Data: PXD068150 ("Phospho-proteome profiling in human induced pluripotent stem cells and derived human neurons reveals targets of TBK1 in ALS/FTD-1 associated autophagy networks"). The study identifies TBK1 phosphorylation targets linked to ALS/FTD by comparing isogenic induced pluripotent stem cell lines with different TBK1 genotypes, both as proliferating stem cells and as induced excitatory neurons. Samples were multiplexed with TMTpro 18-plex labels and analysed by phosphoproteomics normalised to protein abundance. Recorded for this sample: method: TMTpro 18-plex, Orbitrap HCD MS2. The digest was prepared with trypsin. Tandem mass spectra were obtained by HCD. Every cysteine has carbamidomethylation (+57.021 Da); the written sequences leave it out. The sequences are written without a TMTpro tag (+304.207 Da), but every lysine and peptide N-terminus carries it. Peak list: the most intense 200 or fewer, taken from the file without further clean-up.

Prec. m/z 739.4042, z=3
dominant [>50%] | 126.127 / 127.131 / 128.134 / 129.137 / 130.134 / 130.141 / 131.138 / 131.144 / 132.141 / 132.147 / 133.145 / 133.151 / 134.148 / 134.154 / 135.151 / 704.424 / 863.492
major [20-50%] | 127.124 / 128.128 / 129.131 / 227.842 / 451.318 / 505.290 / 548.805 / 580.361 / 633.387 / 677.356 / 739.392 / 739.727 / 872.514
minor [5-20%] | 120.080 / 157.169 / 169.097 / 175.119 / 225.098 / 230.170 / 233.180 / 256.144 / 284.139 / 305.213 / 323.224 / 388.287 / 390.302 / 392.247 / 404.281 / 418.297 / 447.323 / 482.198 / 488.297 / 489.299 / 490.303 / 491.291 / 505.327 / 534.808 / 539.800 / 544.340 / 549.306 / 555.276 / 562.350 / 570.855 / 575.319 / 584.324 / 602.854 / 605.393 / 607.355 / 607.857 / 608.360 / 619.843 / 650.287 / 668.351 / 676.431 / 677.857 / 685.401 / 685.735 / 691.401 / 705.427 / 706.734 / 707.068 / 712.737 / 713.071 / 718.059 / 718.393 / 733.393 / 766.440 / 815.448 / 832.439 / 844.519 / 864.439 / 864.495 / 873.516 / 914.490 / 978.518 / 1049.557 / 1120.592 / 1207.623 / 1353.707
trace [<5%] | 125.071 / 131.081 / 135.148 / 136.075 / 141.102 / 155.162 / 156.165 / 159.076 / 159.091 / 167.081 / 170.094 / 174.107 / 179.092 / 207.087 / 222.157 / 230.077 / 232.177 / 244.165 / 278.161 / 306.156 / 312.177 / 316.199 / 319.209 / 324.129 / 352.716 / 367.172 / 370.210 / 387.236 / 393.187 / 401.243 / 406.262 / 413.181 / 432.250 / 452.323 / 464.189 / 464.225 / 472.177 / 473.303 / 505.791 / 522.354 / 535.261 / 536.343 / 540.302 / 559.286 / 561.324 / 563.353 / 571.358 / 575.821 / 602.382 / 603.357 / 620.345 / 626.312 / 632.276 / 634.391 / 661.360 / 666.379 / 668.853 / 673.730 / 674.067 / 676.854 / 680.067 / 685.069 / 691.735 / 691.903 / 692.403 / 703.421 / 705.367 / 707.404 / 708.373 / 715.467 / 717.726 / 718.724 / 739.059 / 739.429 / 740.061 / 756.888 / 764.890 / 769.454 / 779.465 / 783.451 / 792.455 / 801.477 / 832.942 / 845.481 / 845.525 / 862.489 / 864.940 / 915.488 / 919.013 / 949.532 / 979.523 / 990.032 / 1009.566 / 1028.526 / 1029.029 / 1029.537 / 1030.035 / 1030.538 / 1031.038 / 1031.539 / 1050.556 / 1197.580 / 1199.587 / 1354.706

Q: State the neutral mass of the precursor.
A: A neutral mass of 2215.191 Da follows from (m/z − 1.00728) × 3.

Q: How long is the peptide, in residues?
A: 16 amino acid residues.

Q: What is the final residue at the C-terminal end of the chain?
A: K, that is, lysine.

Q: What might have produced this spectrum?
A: LSGAAPAHSAADPWEK
How sure: high
Alternative assignments: none found

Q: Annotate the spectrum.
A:
reporter ion 126.127
reporter ion 127.124
reporter ion 127.131
reporter ion 128.128
reporter ion 128.134
reporter ion 129.131
reporter ion 129.137
reporter ion 130.134
reporter ion 130.141
internal SA-CO 131.081
reporter ion 131.138
reporter ion 131.144
reporter ion 132.141
reporter ion 132.147
reporter ion 133.145
reporter ion 133.151
reporter ion 134.148
reporter ion 134.154
reporter ion 135.148
reporter ion 135.151
internal AP-CO 141.102
internal SA 159.076
Imm-W 159.091
internal AP 169.097
internal HS-H2O 207.087
internal HS 225.098
internal PW-CO 256.144
internal PW 284.139
tag ion 305.213
internal PAH 306.156
internal AHSA 367.172
a1 390.302
internal PAHS 393.187
internal PWE 413.181
b1 418.297
y4 2+ 432.250
y1 451.318
y1 iso1 452.323
internal PAHSA 464.225
b8 2+ 505.290
b2 505.327
b8 2+ iso1 505.791
internal PAHSAA 535.261
b9-H2O 2+ 539.800
b9-H2O 2+ iso1 540.302
b3-H2O 544.340
b9 2+ 548.805
b9 2+ iso1 549.306
b3 562.350
b3 iso1 563.353
b10-H2O 2+ 575.319
b10-H2O 2+ iso1 575.821
y2 580.361
b10 2+ 584.324
a4 605.393
b11 2+ 619.843
b11 2+ iso1 620.345
b4 633.387
b4 iso1 634.391
b12-H2O 2+ 668.351
b12-H2O 2+ iso1 668.853
a5 676.431
b12 2+ 677.356
b12 2+ iso1 677.857
b5 704.424
b5 iso1 705.427
precursor-H2O 3+ 733.393
y11 2+ 756.888
y3 766.440
b6 801.477
a7 844.519
y4-H2O 845.481
a7 iso1 845.525
y4 863.492
y4 iso1 864.495
b7 872.514
b7 iso1 873.516
y5 978.518
y5 iso1 979.523
b8 1009.566
y6 1049.557
y6 iso1 1050.556
y7 1120.592
y8 1207.623
b12 1353.707
b12 iso1 1354.706

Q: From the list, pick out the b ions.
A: b1, b2, b3, b4, b5, b6, b7, b8, b9, b10, b11 and b12.

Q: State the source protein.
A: Protein PIMREG (PIMREG, Q9BSJ6), residues 143 to 158.